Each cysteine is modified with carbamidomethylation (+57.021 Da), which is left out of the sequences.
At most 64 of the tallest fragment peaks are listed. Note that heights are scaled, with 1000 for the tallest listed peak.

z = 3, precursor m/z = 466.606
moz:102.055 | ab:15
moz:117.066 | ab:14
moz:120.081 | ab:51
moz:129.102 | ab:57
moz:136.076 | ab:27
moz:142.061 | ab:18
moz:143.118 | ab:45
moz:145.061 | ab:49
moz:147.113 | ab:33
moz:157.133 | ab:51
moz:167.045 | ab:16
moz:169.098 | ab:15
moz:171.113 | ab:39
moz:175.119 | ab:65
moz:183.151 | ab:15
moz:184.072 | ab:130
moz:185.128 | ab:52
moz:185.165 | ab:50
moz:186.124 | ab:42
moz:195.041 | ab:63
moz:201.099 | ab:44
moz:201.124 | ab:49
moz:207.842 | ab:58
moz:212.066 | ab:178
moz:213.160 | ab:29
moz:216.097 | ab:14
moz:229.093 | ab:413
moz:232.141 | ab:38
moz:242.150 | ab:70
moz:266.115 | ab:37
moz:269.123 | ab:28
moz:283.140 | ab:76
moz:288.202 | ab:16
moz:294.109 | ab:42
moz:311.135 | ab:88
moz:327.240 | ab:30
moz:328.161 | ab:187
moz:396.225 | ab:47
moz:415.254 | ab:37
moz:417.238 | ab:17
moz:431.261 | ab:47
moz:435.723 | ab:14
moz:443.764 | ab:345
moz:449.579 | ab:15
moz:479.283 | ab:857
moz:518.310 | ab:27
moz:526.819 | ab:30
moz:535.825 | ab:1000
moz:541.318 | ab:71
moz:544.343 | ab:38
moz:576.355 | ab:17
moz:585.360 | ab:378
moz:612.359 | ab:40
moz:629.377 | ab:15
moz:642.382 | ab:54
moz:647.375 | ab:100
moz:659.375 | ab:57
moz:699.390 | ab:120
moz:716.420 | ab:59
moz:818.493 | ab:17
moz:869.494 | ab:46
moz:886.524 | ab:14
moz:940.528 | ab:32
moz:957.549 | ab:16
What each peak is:
- y1 +R, 175.119
- y2 +G, 232.141
- y6, 629.377
- y7 +S, 716.420
- y8++ +L, 415.254
- y9 +G, 886.524
- y9++, 443.764
- y10 +A, 957.549
- y10++, 479.283
- y11++ +L, 535.825
- y12++ +V, 585.360
- y13++ +N, 642.382
- b2 +NN, 229.093
- b3 +V, 328.161
- y5-NH3, 541.318
- y6-NH3, 612.359
- y7-NH3, 699.390
- y9-NH3, 869.494
- y10-NH3, 940.528
- y11-H2O++, 526.819
- y12-H2O++, 576.355
- b2-NH3, 212.066
- b3-NH3, 311.135
- a2, 201.099
- internal GL-CO, 143.118
- internal LA-CO, 157.133
- internal GL, 171.113
- internal LA, 185.128
- internal VL-CO, 185.165
- internal LS, 201.124
- internal VL, 213.160
- internal SAG, 216.097
- internal LAG, 242.150
Proposed sequence: NNVLAGLSAGLRGR
Posterior probability: 99%
Runners-up: none in contention
Modifications: none
Calculated monoisotopic mass: 1396.7899 Da
Matched intensity: 79%
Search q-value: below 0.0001
Precursor neutral mass: 1396.796 Da
Order not shown by the fragments: A9-R12

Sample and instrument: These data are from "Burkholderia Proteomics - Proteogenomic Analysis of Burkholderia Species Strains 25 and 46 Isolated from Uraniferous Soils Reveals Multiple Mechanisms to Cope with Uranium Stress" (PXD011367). Origin (species): Burkholderia sp. H5.7(2011). Sample details: strain: SRS-46; genome: SAMN08567954; material: cells; treatment: uranyl nitrate; dose: 1000 µM uranium; time: 1 day; medium: 4 M medium with 0.04% yeast extract. Proteins were subjected to digestion with trypsin. The instrument was Q Exactive.